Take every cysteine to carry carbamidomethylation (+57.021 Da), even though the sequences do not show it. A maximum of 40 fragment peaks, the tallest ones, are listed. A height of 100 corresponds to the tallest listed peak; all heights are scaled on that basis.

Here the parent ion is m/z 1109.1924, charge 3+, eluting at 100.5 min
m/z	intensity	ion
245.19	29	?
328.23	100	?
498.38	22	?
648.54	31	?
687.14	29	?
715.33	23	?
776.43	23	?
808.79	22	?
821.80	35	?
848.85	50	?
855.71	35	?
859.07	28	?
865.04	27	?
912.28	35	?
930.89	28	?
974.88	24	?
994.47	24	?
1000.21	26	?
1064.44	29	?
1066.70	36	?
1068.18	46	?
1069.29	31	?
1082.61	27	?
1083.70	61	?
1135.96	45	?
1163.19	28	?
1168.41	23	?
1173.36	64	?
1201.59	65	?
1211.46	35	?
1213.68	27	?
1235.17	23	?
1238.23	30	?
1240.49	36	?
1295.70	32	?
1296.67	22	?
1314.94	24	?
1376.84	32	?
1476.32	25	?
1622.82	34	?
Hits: unassigned
Neutral mass: 3324.555 Da

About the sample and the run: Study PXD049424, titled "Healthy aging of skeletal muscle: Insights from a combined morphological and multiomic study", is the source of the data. Sample from Homo sapiens. Cryosections lysed in SDS buffer with sonication, reduced (TCEP), alkylated (IAA), S-Trap trypsin digestion; nano-LC C18 120 min gradient, DIA acquisition on Orbitrap with iRT standards; MaxQuant library-based LFQ. Proteins were digested with trypsin. Tandem mass spectra were obtained on Orbitrap Fusion Lumos by means of HCD fragmentation. Fragments were measured at unit resolution, so match them within 0.5 m/z.